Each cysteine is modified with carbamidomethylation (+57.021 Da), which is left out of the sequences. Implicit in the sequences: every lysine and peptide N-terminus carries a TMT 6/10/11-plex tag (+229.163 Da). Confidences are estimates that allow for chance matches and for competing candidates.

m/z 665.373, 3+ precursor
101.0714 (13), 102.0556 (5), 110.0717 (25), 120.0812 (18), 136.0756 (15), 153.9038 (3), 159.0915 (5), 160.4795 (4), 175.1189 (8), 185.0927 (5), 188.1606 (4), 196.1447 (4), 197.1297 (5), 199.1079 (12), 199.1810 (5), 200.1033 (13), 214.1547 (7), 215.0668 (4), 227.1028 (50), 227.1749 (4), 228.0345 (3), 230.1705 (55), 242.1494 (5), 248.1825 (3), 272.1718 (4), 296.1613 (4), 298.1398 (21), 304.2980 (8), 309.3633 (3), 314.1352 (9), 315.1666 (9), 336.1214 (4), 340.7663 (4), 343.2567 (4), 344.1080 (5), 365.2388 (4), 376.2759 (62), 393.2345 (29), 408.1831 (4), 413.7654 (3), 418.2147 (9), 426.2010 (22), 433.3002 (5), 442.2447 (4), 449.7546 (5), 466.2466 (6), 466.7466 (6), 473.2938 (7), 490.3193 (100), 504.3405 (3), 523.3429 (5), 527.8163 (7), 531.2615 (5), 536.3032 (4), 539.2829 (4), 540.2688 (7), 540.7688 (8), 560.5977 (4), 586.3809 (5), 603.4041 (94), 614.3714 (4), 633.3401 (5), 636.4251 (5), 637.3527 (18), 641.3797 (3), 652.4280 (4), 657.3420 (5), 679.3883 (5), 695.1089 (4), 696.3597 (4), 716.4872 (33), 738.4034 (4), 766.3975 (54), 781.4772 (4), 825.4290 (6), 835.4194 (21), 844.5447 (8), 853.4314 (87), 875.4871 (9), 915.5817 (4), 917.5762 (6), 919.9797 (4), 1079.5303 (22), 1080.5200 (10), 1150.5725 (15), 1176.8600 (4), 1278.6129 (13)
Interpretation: YPFESPEAQLLNK (very strong)
Chemical formula: C87[13C]8H146N18[15N]2O26
Matched intensity: 76%
Bond coverage: 10 of 12
Protein: Ribonucleoside-diphosphate reductase (Rrm1, A0A8I5Y915)
Position in protein: 521-533
Observed mass: 1993.097 Da
Peak labels: y2 at 490.32, y3 at 603.40, b5 at 853.43, y1 at 376.28, intact tag at 230.17, b4 at 766.40, PE internal at 227.10, y4 at 716.49, b1 at 393.23, PEAQ internal at 426.20, b7 at 1079.53, PEA internal at 298.14, b5-18 at 835.42, F immonium at 120.08, b3 at 637.35, b8 at 1150.57, Y immonium at 136.08, Q immonium at 101.07, b9 at 1278.61, AQ internal at 200.10, PE-28 internal at 199.11, ESP internal at 314.14, y5 at 844.54, QL-28 internal at 214.15, y2-17 at 473.29, E immonium at 102.06, y3-17 at 586.38, SP internal at 185.09, y10^2+ at 679.39, QL internal at 242.15, LL-28 internal at 199.18, y6 at 915.58, a4 at 738.40, a1 at 365.24, LL internal at 227.17, PEAQL internal at 539.28

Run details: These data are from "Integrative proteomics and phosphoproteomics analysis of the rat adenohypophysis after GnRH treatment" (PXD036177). In terms of species, the sample is from Rattus norvegicus. Enzyme: trypsin. The instrument in this experiment was Q Exactive HF; ions were fragmented by HCD.